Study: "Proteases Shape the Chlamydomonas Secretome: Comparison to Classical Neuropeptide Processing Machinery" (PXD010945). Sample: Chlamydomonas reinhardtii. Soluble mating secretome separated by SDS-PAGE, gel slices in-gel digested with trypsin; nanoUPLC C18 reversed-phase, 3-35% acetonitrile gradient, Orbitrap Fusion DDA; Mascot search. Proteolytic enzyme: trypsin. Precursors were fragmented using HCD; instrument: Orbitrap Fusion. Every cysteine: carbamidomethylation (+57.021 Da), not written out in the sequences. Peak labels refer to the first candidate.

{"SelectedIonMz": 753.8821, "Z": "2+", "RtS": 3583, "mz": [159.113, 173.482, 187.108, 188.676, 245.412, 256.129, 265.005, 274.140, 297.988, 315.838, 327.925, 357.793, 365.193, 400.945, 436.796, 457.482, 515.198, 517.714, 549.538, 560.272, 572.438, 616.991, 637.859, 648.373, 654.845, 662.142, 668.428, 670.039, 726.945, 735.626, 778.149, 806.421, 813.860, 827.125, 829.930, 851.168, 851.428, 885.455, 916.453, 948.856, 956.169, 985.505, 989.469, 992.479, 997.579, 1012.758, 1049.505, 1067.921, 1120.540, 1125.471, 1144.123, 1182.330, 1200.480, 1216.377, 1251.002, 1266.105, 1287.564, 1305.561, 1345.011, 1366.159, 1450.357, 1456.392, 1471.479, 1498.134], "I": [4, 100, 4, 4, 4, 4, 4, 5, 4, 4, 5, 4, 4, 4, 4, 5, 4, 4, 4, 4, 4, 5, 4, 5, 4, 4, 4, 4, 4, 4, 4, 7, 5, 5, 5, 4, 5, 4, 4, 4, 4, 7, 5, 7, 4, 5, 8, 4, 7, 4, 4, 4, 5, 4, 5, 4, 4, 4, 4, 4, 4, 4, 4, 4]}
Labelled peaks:
806.421  y8
992.479  y10 +GE
1049.505  y11 +G
1120.540  y12 +A
187.108  b2 +SV
274.140  b3 +S
985.505  y11-CH4SO
256.129  b3-H2O
159.113  a2
Sequence: SVSLAGGEGAM[Oxidation]ATALR [90%]
PTMs: oxidation on M11
Theoretical neutral mass: 1505.7508 Da
Intensity explained: 14%
Bonds covered: 6 of 15
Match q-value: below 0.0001
Source protein: 3,4-dihydroxy-2-butanone-4-phosphate synthase (CHLRE_14g620350v5, A0A2K3CXZ7)